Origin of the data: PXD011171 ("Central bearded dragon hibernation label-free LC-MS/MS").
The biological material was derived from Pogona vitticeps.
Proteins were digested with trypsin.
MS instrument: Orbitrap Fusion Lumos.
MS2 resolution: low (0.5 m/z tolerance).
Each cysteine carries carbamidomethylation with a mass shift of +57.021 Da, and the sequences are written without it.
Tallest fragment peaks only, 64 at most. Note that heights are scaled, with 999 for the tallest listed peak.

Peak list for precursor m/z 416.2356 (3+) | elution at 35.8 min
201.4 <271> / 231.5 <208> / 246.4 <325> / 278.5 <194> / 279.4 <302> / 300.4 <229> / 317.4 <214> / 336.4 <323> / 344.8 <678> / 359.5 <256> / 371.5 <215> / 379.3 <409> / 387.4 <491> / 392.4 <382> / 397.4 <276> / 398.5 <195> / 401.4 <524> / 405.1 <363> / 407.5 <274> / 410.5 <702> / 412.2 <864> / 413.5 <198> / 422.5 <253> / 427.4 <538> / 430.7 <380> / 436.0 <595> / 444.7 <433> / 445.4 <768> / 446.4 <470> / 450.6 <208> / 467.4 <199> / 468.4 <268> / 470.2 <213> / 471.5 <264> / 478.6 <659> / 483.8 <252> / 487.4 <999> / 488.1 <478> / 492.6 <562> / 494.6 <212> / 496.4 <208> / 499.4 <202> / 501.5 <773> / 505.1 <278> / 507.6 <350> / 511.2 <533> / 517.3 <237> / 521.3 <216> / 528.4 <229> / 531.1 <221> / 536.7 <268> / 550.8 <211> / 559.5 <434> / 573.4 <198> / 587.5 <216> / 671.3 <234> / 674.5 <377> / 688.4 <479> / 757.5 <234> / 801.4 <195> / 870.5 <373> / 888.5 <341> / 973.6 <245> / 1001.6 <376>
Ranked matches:
1. CRKQDLSLVK [99%]
Modifications: only the fixed ones; Chemical formula: C52H95N17O16S; Error: -1.1 ppm; Share of listed intensity explained: 29%; Backbone bonds with an ion: 6 of 9; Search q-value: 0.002; Source protein: V-type proton ATPase subunit E 1 (ATP6V1E1, A0A6J0TB53); Position in protein: 136-145; Neutral mass: 1245.685 Da; Order not shown by the fragments: C1-Q4
Fragment annotation: 246.4 -> y2, 344.8 -> b5²⁺, 359.5 -> y3, 401.4 -> b6²⁺, 410.5 -> parent-H2O³⁺, 444.7 -> b7²⁺, 446.4 -> y4, 501.5 -> b8²⁺, 550.8 -> b9²⁺, 559.5 -> y5, 573.4 -> b4, 674.5 -> y6, 688.4 -> b5, 801.4 -> b6, 888.5 -> b7, 1001.6 -> b8